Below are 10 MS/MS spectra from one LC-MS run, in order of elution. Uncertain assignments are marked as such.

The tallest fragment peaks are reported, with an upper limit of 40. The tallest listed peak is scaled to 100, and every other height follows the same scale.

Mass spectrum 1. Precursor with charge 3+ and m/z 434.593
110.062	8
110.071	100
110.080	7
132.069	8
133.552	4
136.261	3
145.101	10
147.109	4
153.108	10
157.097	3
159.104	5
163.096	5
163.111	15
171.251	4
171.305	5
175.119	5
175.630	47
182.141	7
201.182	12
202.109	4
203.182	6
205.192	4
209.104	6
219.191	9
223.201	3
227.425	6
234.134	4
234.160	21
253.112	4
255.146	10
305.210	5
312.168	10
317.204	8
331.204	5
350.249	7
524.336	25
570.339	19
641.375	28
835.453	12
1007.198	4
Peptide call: no peptide assigned

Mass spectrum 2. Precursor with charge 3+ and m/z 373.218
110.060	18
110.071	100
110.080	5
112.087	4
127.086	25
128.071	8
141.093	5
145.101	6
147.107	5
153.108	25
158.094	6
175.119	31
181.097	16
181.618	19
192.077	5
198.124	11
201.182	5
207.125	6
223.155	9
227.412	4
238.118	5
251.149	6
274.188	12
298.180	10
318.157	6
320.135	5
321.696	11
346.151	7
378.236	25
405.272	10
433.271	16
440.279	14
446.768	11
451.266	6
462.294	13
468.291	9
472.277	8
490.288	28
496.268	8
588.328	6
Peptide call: none found

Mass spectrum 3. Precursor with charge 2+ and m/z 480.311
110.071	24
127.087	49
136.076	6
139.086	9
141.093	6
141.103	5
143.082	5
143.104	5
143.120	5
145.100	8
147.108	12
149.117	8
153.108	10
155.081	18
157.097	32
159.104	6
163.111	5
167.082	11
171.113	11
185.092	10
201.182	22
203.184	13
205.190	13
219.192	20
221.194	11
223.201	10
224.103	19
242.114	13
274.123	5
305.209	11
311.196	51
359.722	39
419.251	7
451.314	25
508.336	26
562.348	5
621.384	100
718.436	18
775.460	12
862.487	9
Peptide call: unidentified

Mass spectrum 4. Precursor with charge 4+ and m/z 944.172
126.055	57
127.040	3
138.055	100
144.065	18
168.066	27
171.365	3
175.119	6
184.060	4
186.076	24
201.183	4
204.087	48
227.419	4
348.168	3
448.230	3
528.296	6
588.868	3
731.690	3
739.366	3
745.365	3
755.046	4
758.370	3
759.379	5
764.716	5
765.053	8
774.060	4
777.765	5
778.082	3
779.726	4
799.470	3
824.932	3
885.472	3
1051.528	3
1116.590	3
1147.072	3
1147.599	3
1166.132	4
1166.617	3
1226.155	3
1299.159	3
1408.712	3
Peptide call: no confident match

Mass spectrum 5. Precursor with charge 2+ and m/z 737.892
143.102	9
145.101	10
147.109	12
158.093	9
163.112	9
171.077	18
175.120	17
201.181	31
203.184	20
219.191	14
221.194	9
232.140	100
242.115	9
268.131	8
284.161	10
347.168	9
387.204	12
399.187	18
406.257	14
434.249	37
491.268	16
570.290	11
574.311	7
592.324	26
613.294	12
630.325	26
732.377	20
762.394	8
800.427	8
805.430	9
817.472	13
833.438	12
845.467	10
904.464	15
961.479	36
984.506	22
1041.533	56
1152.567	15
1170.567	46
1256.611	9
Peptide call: none found

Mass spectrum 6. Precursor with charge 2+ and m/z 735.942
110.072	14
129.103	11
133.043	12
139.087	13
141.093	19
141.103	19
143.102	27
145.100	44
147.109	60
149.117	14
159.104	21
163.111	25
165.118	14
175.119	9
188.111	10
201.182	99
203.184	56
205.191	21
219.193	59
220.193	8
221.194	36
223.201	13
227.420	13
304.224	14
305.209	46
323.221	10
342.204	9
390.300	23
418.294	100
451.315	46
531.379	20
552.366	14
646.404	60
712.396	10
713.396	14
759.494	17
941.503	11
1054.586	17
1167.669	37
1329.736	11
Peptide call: (itraq8)-LLDLNM(ox)K(itraq8)
Match confidence: weak
Fragment annotation: 418.294 (b1), 646.404 (b3), 305.209 (cleaved tag), 451.315 (y1), 390.300 (a1), 531.379 (b2), 759.494 (b4), 712.396 (y3)

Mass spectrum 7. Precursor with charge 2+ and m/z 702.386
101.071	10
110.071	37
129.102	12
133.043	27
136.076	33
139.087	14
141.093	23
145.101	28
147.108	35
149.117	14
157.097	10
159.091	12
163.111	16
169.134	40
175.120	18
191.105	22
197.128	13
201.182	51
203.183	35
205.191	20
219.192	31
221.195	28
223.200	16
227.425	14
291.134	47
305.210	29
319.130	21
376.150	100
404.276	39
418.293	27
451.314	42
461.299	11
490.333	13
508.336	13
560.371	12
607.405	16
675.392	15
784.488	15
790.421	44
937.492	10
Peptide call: unassigned

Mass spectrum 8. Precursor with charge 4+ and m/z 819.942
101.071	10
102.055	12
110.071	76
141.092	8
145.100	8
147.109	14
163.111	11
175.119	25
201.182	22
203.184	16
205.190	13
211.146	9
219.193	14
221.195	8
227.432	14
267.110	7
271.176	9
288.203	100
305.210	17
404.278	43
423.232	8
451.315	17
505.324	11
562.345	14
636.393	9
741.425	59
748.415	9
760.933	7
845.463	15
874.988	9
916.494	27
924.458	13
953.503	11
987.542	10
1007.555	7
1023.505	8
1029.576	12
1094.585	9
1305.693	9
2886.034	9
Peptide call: (itraq8)-VTGPEGALFEHSVETPLVRPDPLQDLR
Match confidence: strong
Fragment annotation: 288.203 (y2), 110.071 (imm H), 741.425 (y6), 404.278 (b1), 916.494 (b7), 175.119 (y1), 305.210 (cleaved tag), 845.463 (b6), 562.345 (b3), 102.055 (imm E), 1029.576 (b8), 953.503 (y8), 505.324 (b2), 101.071 (imm Q), 1305.693 (b10), 271.176 (y2-NH3), 267.110 (int. EH)

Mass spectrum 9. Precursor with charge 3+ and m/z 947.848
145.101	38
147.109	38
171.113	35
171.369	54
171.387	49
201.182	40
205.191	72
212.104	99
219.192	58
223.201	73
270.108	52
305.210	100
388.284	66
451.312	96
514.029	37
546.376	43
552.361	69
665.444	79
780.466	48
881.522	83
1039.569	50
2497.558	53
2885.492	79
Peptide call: no peptide assigned

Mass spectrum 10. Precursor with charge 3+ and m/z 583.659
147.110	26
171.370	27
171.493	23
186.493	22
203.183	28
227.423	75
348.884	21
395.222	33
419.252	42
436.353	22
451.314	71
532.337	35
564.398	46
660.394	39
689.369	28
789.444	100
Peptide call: not identified

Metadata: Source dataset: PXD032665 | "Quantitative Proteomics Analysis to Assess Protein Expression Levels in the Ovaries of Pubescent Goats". Organism of origin: Capra hircus. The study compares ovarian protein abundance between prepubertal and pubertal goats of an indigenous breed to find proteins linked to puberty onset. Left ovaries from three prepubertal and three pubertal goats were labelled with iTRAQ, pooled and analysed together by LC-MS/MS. Recorded for this sample: strain: Anhui white goat; material: ovary; itraq mix: prepubertal and pubertal ovaries. Proteins were subjected to digestion with trypsin. The data come from Q Exactive HF.